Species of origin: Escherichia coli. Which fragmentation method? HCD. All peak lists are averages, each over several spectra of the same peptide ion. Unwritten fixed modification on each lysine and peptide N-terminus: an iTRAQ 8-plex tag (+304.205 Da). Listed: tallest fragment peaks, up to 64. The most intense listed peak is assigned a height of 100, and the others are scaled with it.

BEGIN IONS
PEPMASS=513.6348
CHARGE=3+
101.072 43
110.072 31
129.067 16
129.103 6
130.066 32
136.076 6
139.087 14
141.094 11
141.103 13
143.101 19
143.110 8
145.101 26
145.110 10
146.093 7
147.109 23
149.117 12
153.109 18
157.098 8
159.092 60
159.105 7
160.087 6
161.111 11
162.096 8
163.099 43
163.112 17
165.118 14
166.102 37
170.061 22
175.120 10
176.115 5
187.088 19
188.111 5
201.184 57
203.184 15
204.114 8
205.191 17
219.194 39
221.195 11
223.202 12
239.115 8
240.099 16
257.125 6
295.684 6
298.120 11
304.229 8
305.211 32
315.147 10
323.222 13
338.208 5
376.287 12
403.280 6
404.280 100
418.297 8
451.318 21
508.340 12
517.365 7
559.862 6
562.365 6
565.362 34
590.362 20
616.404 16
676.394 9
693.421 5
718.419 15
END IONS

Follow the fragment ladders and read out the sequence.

The precursor's neutral mass is 1537.883 Da, given m/z 513.6348 and charge 3+.

y ladder, read from the C-terminal end, beginning with water plus a proton (19.018):
y1 451.318: +432.300 = K(+304.21)
y2 508.340: +57.022 = G
y3 565.362: +57.022 = G
y4 693.421: +128.059 = Q
MH+ exceeds the last y ion by 845.47, corresponding to a gap, not read here

Reading from the N-terminal end, the b series starts at a proton (1.007):
b1 404.280: +403.273 = V with the terminal +304.21
b2 590.362: +186.082 = W
b3 718.419: +128.057 = Q

Across the two ladders, b 718.419 to the complement of y 693.421: 128.06 = Q

Spectrum assigned to VWQQQGGK (calc. 1537.883 Da).

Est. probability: 99%
Peak assignments: Q immonium (101.072); W immonium (159.092); whole tag (305.211); a1 (376.287); b1 (404.280); y1 (451.318); y2 (508.340); a2 (562.365); y3 (565.362); b2 (590.362); y4-NH3 (676.394); y4 (693.421); b3 (718.419)